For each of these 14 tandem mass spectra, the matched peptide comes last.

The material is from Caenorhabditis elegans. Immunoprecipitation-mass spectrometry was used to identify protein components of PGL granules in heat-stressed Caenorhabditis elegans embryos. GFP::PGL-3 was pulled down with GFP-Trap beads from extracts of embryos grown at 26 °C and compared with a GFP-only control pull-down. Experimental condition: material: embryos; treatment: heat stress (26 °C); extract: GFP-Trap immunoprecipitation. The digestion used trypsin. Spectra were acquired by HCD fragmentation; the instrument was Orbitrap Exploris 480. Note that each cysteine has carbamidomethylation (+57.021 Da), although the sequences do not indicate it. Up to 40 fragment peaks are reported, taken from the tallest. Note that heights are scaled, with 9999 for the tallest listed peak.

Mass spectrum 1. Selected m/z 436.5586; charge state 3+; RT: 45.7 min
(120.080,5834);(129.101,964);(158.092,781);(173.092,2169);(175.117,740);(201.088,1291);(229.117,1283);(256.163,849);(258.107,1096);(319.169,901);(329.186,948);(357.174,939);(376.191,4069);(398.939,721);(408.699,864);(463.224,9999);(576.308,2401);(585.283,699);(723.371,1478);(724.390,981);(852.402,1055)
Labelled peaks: y1 175.117 | y3 319.169 | y4 376.191 | y5 463.224 | y6 576.308 | y7 723.371 | y8 852.402 | b2 201.088 | b3 258.107 | b4 357.174 | b6 585.283 | y1-NH3 158.092 | a2 173.092 | int(VE) 229.117 | int(GVV) 256.163 | Imm-F 120.080
Interpretation: AEGVVEFLSGGSR - high
Source protein: Staphylococcal nuclease domain-containing protein 1 (tsn-1, Q19328)

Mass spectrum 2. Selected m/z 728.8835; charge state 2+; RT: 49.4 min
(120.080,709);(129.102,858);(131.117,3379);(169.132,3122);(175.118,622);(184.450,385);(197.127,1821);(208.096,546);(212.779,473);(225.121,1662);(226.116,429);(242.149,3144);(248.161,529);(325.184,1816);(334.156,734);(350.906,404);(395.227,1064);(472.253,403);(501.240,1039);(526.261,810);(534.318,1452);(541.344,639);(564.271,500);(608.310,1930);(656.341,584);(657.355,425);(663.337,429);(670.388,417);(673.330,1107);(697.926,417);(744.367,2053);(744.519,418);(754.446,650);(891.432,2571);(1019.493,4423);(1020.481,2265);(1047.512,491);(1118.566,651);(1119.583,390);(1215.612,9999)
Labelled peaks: y1 175.118 | y4 526.261 | y5 673.330 | y6 744.367 | y7 891.432 | y8 1019.493 | y9 1118.566 | y10 1215.612 | y10^2 608.310 | b2 242.149 | y8-H2O^2 501.240 | y11-H2O^2 663.337 | b2-NH3 225.121 | int(PV-CO) 169.132 | int(PV) 197.127 | int(QP) 226.116 | int(QPV) 325.184 | int(PVQF) 472.253 | Imm-F 120.080
Interpretation: LQPVQFAFYSTR - high
Source protein: PH domain-containing protein (pkhm-2, A0A8S4QCL7)

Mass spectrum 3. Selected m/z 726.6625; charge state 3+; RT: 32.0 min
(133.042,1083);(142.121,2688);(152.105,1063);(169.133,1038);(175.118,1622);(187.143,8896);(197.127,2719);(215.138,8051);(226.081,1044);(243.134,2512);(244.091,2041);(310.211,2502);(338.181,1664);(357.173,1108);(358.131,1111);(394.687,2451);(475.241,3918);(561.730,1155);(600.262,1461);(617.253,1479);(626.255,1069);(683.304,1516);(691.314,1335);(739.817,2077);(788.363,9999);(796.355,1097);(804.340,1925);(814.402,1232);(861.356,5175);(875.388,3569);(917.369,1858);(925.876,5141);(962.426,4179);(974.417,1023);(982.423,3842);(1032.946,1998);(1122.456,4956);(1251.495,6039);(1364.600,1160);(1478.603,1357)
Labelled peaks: y1 175.118 | y2 338.181 | y3 475.241 | y5 691.314 | y6 788.363 | y6^2 394.687 | y7 875.388 | y8 962.426 | y9 1122.456 | y9^2 561.730 | y10 1251.495 | y10^2 626.255 | y11 1364.600 | y12 1478.603 | y12^2 739.817 | y13^2 804.340 | y14^2 861.356 | y15^2 925.876 | y16^2 982.423 | y17^2 1032.946 | b2 215.138 | b7 814.402 | y10-H2O^2 617.253 | y15-NH3^2 917.369 | b2-H2O 197.127 | b3-H2O 310.211 | a2 187.143 | int(EN-H2O) 226.081 | int(LE) 243.134 | int(EN) 244.091 | int(LEN) 357.173 | int(NEN) 358.131 | Imm-C(cam) 133.042
Interpretation: LTLENENIECSSPTDHYR - high
Source protein: Uncharacterized protein R05D3.9 (R05D3.9/R05D3.10, P34542)

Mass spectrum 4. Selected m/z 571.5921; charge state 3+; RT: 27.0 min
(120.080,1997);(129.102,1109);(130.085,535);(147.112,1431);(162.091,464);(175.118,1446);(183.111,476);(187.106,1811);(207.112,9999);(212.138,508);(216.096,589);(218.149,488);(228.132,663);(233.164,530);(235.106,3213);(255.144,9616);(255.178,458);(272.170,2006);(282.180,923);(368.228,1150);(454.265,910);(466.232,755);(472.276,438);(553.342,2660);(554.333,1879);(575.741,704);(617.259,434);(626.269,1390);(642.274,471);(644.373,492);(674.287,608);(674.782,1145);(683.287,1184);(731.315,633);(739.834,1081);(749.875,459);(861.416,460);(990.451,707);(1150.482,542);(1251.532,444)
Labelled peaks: y1 147.112 | y7 861.416 | y8 990.451 | y9 1150.482 | y9^2 575.741 | y10 1251.532 | y10^2 626.269 | y11^2 683.287 | y12^2 739.834 | b2 235.106 | y1-H2O 129.102 | y1-NH3 130.085 | y10-H2O^2 617.259 | y11-H2O^2 674.287 | y11-NH3^2 674.782 | y12-NH3^2 731.315 | a2 207.112 | int(NT) 216.096 | int(LN) 228.132 | Imm-F 120.080
Interpretation: SFLNTCEDM[Oxidation]HTTIK - high
Source protein: N-terminal acetyltransferase B complex subunit NAA25 homolog (cra-1, Q21986)

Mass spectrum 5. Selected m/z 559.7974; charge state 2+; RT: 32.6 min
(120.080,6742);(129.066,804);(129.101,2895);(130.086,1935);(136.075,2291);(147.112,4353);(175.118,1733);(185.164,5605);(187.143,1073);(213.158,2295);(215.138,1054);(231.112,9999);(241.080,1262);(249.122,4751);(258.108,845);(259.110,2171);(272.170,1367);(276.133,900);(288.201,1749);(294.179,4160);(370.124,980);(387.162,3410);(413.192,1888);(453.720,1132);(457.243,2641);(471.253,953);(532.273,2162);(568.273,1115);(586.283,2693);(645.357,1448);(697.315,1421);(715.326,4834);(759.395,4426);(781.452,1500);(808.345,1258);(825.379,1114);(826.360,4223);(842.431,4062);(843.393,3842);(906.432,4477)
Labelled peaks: y1 175.118 | y2 288.201 | y4 532.273 | y5 645.357 | y6 759.395 | y7 906.432 | y7^2 453.720 | b2 213.158 | y7-CH4SO 842.431 | a2 185.164
Interpretation: LVM[Oxidation]NLDEIR - high
Source protein: DNA replication licensing factor MCM3 (mcm-3, Q9XVR7)

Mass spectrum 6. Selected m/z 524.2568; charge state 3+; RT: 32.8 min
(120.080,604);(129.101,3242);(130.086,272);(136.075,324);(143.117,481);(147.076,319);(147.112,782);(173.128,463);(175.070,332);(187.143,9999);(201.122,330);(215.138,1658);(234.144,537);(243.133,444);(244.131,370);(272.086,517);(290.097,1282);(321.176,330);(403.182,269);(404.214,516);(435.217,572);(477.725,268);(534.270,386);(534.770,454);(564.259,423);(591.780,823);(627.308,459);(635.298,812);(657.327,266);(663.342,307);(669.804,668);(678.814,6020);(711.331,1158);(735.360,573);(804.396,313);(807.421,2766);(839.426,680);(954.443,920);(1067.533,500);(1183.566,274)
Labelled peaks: y1 147.112 | y2 234.144 | y3 321.176 | y4 435.217 | y5 564.259 | y6 711.331 | y7 839.426 | y8 954.443 | y8^2 477.725 | y9 1067.533 | y9^2 534.270 | y10^2 591.780 | y11^2 635.298 | y12^2 678.814 | y13^2 735.360 | b2 215.138 | y1-H2O 129.101 | y1-NH3 130.086 | y12-H2O^2 669.804 | a2 187.143 | int(SS-CO) 147.076 | int(LS-CO) 173.128 | int(SS) 175.070 | int(LS) 201.122 | int(SSD-H2O) 272.086 | int(SSD) 290.097 | int(LSSD) 403.182 | Imm-F 120.080 | y9^2 isotope 534.770
Interpretation: TLSSDLDKFENSSK - high
Source protein: RING-type domain-containing protein (CELE_T20F5.6, P91482)

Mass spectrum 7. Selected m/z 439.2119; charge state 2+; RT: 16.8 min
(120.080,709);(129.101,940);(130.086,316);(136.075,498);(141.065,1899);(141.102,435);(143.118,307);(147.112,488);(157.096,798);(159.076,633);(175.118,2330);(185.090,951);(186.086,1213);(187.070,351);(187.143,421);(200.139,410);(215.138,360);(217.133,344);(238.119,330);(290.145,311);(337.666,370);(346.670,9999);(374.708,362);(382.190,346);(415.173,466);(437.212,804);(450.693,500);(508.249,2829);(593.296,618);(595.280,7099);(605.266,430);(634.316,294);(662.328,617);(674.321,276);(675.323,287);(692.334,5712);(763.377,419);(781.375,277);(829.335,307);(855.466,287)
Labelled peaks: y1 175.118 | y2 290.145 | y3 437.212 | y4 508.249 | y5 595.280 | y6 692.334 | y6^2 346.670 | y7 763.377 | y7^2 382.190 | b3 186.086 | y6-H2O 674.321 | y6-H2O^2 337.666 | int(SA-H2O) 141.065 | int(PS-CO) 157.096 | int(SA) 159.076 | int(PS) 185.090 | Imm-F 120.080
Interpretation: GGAPSAFDR - high
Source protein: ATP-dependent 6-phosphofructokinase 1 (pfk-1.1, Q9TZL8)

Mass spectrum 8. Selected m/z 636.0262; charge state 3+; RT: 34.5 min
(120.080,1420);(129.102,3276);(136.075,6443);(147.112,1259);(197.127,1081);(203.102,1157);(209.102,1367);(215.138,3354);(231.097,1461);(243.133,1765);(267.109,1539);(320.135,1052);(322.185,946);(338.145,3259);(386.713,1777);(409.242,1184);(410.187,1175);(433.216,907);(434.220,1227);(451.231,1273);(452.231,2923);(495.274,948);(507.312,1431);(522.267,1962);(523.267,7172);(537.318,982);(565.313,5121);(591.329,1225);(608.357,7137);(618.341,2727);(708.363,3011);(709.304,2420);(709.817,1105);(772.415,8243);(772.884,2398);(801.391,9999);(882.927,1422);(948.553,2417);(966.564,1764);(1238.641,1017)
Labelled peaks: y1 147.112 | y7 772.415 | y7^2 386.713 | y12 1238.641 | b2 243.133 | b9 966.564 | y1-H2O 129.102 | b4-H2O 409.242 | b9-H2O 948.553 | a2 215.138
Interpretation: EILALKPSNPAPVETAQK - fairly high
Source protein: G2/mitotic-specific cyclin-B1 (cyb-1, Q10653)

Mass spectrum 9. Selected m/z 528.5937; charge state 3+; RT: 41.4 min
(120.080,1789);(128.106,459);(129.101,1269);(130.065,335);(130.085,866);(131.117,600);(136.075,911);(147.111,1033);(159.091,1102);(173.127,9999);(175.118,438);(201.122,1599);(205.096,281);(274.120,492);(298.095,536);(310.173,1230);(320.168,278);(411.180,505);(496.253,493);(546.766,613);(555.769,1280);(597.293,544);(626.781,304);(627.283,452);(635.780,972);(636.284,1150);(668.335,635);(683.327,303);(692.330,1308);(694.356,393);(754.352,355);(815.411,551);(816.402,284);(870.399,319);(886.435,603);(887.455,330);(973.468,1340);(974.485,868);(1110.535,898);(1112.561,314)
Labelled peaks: y1 147.111 | y2 310.173 | y3 496.253 | y4 597.293 | y5 668.335 | y6 815.411 | y7 886.435 | y8 973.468 | y9 1110.535 | y9^2 555.769 | y10^2 635.780 | y11^2 692.330 | b2 201.122 | y1-H2O 129.101 | y1-NH3 130.085 | y9-H2O^2 546.766 | y10-H2O^2 626.781 | y11-H2O^2 683.327 | a2 173.127 | int(IC) 274.120 | int(CH) 298.095 | int(ICH) 411.180 | Imm-F 120.080 | Imm-Y 136.075 | Imm-W 159.091 | y10-H2O^2 isotope 627.283 | y10^2 isotope 636.284
Interpretation: SIICHSAFATWYK - high
Source protein: Elongator complex protein 5 (CELE_W09B6.4, A0A486WV58)

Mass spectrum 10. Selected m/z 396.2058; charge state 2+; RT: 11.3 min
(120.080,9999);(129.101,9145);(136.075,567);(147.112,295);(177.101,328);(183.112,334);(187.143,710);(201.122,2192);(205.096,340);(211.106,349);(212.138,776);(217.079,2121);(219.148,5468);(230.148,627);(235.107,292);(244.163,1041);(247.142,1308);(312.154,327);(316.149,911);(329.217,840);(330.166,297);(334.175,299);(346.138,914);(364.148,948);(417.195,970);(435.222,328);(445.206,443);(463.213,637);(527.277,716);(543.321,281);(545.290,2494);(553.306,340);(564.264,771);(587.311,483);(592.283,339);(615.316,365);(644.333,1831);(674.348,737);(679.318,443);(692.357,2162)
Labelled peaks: y1 147.112 | y2 244.163 | y6 587.311 | y7 644.333 | b2 205.096 | y1-H2O 129.101 | a2 177.101 | Imm-F 120.080
Interpretation: FGGTNAPK - fairly high
Source protein: GTF3C1 extended winged-helix domain-containing protein (tftc-1, U4PBT1)

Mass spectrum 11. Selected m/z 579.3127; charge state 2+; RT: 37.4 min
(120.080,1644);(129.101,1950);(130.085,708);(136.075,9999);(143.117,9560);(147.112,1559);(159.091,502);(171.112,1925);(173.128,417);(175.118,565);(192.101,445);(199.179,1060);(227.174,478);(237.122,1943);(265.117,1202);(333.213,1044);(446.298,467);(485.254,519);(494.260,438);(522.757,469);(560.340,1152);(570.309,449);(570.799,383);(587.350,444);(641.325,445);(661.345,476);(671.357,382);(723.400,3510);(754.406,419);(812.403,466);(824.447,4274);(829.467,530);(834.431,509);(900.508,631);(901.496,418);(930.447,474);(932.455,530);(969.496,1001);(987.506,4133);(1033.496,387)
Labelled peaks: y1 147.112 | y3 333.213 | y4 446.298 | y5 560.340 | y6 723.400 | y7 824.447 | y8 987.506 | y8^2 494.260 | b2 171.112 | y1-H2O 129.101 | y1-NH3 130.085 | y8-H2O 969.496 | y8-H2O^2 485.254 | a2 143.117 | precursor-H2O^2 570.309 | precursor-NH3^2 570.799 | int(YT-CO) 237.122 | int(YT) 265.117 | Imm-Y 136.075
Interpretation: GIYTYNLSVK - high
Source protein: J domain-containing protein (dnj-29, Q9U1V9)

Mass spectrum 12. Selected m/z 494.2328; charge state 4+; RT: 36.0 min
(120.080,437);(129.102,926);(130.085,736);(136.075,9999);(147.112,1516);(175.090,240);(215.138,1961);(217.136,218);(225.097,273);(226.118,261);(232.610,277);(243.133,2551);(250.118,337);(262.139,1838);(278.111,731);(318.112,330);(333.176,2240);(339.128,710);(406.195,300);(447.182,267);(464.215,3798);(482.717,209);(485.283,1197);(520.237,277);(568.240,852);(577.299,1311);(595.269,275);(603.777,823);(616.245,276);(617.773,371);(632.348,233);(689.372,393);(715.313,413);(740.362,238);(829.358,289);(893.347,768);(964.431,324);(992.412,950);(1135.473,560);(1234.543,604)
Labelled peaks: y1 147.112 | y2 262.139 | y3 333.176 | y4 464.215 | y4^2 232.610 | y5 577.299 | y6 740.362 | b2 243.133 | b3 406.195 | b4 520.237 | b9 1135.473 | b9^2 568.240 | b10 1234.543 | b10^2 617.773 | y1-H2O 129.102 | y1-NH3 130.085 | a2 215.138 | int(SH) 225.097 | int(YN-CO) 250.118 | int(YN) 278.111 | int(MAD) 318.112 | Imm-Y 136.075
Interpretation: LEYNYNSHNVYIMADK - high
Source protein: Green fluorescent protein (GFP, P42212)

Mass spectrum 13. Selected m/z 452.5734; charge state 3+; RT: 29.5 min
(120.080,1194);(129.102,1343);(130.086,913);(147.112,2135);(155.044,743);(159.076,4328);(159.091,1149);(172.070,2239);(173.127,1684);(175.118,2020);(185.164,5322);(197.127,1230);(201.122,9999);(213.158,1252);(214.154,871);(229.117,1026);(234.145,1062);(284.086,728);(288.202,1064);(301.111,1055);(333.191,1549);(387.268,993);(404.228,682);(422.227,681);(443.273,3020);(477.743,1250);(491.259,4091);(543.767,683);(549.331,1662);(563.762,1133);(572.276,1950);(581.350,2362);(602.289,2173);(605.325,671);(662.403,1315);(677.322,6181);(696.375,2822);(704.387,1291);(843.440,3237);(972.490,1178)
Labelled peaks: y1 175.118 | y2 288.202 | y3 387.268 | y5 581.350 | y6 696.375 | y7 843.440 | y7^2 422.227 | y8 972.490 | y9^2 543.767 | y10^2 572.276 | b2 213.158 | y8-H2O^2 477.743 | y10-NH3^2 563.762 | a2 185.164 | int(GNE) 301.111 | Imm-F 120.080
Interpretation: IVGNEFDGHVIR - high
Source protein: TIP41-like protein (C02C2.6, P34274)

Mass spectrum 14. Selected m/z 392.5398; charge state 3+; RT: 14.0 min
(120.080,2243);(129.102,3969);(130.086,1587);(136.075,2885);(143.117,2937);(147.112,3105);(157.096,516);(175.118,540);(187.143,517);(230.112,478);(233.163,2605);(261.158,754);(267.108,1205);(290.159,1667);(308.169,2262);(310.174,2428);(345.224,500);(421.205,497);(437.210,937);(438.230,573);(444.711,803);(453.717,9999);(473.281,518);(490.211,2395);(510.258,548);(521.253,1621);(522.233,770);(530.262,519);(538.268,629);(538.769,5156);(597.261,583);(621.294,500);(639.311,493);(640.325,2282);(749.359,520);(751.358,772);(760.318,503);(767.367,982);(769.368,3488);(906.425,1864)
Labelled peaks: y1 147.112 | y2 310.174 | y3 438.230 | y5 640.325 | y6 769.368 | y7 906.425 | y7^2 453.717 | y8^2 510.258 | y9^2 538.769 | b2 157.096 | y1-NH3 130.086 | y3-NH3 421.205 | y6-H2O 751.358 | y7-H2O^2 444.711 | a2 129.102 | int(TQ) 230.112 | int(HE) 267.108 | int(GIH) 308.169 | int(GIHE) 437.210 | Imm-Y 136.075
Interpretation: VGIHETTQYK - high
Source protein: 5'-AMP-activated protein kinase catalytic subunit alpha-2 (aak-2, Q95ZQ4)